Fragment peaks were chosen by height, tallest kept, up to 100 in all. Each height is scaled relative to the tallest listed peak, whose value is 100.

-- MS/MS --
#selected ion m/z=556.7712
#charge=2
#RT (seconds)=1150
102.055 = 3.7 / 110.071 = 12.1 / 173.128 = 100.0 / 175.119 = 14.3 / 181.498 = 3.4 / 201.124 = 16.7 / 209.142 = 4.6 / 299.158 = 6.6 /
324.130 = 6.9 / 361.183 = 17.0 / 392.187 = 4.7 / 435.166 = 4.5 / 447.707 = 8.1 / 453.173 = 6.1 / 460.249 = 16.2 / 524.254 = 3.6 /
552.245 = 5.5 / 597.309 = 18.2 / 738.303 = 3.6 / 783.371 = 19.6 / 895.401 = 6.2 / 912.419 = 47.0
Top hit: TVEGEHVGER
Reliability: 0.99
Modified residues: none | Monoisotopic mass: 1111.5258 Da | Cleavages seen: 6 of 9 | Protein match: Phosphoribosyl-AMP cyclohydrolase (hisI, A0A8T5BZA1) | Residues: 102-111 | Observed mass: 1111.528 Da | Stretches of unproven order: T1-V2, G4-E5, G8-E9
Explained peaks: 102.06 is E immonium | 110.07 is H immonium | 173.13 is a2 | 175.12 is y1 | 201.12 is b2 | 299.16 is y5^2+ | 324.13 is int GEH | 361.18 is y3 | 392.19 is y7^2+ | 447.71 is y8-18^2+ | 453.17 is int EGEH | 460.25 is y4 | 597.31 is y5 | 783.37 is y7 | 895.40 is y8-17 | 912.42 is y8

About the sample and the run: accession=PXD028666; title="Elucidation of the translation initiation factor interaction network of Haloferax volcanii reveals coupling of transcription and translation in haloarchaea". Sample species: Haloferax volcanii. Nickel-chelating Sepharose affinity eluates dialyzed, trypsin digested, C18 desalted; nanoLC on 50 cm C18 column, Orbitrap Velos Pro, data-dependent CID or HCD MS/MS; Proteome Discoverer SEQUEST search. Recorded for this sample: material: cytoplasmic extract, nickel affinity eluate; extract: His6-tag co-affinity isolation, tryptic digest. Enzymatic digestion was performed using trypsin. Recorded with HCD fragmentation (instrument: LTQ Orbitrap Velos).